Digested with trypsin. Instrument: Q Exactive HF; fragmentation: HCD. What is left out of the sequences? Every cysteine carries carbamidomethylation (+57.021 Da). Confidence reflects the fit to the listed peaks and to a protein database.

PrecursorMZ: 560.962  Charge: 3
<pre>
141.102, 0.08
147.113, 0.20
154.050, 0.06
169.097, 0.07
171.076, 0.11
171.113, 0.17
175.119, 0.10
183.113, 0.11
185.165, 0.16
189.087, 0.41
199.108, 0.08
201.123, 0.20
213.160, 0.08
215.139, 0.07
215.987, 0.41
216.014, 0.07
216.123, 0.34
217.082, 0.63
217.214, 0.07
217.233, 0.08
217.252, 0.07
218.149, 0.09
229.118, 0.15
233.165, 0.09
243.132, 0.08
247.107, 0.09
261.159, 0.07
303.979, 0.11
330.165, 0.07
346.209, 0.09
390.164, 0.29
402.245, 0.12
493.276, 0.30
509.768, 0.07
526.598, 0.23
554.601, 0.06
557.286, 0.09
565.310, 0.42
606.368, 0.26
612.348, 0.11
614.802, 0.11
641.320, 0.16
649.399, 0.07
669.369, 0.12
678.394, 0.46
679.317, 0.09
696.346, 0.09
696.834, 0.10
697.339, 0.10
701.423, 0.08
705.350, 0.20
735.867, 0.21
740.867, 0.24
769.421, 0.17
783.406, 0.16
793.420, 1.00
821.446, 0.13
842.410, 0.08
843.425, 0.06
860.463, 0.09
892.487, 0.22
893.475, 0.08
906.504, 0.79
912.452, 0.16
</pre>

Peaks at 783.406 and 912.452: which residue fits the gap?
That is a gap of 129.046, so it matches glutamate (E) (residue mass 129.043).

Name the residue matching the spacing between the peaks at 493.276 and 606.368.
Between the peaks lies a gap of 113.092, matching leucine or isoleucine (L/I), for which the residue mass is 113.084.

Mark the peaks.
mz,ion
147.113,y(1)+ +K
218.149,y(2)+ +A
346.209,y(3)+ +Q
493.276,y(4)+ +F
606.368,y(5)+ +L
769.421,y(6)+ +Y
612.348,b(5)+
669.369,b(6)+ +G
783.406,b(7)+ +N
912.452,b(8)+ +E
201.123,y(2)-NH3+
697.339,y(12)-H2O++

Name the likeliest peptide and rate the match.
LRLNDGNEYLFQAK [0.99]
Looks chimeric with: SEIDLYNIR, charge 2, m/z 561.79; its peaks: y(1)+ 175.119, b(2)+ 217.082, b(3)+ 330.165, y(3)+ 402.245, y(4)+ 565.310, y(5)+ 678.394, y(6)+ 793.420, y(7)+ 906.504